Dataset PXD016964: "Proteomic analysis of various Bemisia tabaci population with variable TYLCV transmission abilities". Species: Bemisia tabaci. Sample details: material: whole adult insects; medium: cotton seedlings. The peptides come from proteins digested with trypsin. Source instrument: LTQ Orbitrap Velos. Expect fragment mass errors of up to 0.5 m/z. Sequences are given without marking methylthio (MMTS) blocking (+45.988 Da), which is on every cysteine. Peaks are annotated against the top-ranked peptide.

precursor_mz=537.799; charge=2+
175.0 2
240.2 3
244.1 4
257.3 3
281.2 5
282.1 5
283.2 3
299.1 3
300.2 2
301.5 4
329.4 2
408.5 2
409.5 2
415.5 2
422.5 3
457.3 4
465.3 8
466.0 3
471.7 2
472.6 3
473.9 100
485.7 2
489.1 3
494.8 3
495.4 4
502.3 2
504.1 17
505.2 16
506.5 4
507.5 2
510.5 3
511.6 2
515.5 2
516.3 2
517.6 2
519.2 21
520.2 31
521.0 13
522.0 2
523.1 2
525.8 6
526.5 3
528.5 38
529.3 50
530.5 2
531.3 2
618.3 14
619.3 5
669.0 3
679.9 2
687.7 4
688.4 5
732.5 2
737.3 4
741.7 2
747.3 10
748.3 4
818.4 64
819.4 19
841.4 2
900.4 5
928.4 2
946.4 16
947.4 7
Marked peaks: 175.0 -> y1 +R; 531.3 -> y4 +LNE; 618.3 -> y5 +S; 747.3 -> y6 +E; 818.4 -> y7 +A; 946.4 -> y8 +K; 473.9 -> y8²⁺; 457.3 -> b4; 900.4 -> b8; 928.4 -> y8-H2O; 240.2 -> b2-NH3; 516.3 -> a5; 528.5 -> parent-H2O²⁺; 619.3 -> y5 iso1; 748.3 -> y6 iso1; 819.4 -> y7 iso1; 947.4 -> y8 iso1
Shortlist:
1) KKAESLNER 99%
Modifications: none | Monoisotopic mass: 1073.5829 Da | Explained intensity: 52% | Bond coverage: 6 of 8 | Source protein: Spectrin beta chain (BEMITA_LOCUS6349, A0A9P0F436) | Organism: Bemisia tabaci | Measured neutral mass: 1073.583 Da | Residues the ladder does not order: L6-E8